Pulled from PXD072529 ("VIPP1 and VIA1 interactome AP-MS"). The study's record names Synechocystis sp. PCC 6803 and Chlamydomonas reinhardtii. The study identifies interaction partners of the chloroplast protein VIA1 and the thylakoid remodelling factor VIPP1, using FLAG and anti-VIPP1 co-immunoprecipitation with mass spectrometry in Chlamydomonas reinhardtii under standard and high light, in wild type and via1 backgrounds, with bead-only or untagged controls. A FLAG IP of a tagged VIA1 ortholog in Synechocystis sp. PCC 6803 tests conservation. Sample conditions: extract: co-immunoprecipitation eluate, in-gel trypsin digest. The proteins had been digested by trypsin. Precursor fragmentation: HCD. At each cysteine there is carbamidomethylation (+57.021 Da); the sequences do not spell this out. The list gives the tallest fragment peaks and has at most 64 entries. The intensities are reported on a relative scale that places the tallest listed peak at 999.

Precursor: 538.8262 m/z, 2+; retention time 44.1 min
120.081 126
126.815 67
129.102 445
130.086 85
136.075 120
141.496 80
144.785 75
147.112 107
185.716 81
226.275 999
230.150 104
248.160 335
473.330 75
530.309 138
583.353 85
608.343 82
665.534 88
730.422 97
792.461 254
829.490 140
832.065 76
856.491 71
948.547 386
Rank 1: KGVAINFVTK, probability 0.99
Mods: none; Calculated mass: 1075.6390 Da; Precursor error: -1.1 ppm; Bond coverage: 7 of 9; Source protein: RNA helicase (CHLRE_06g298650v5, A0A2K3DQS2); Species: Chlamydomonas reinhardtii
Peak assignments: immonium F at 120.08, y1-H2O+ at 129.10, y1-NH3+ at 130.09, y1+ at 147.11, y2-H2O+ at 230.15, y2+ at 248.16, p-NH3++ at 530.31, b6+ at 583.35, y5+ at 608.34, b7+ at 730.42, y7+ at 792.46, b8+ at 829.49, y9+ at 948.55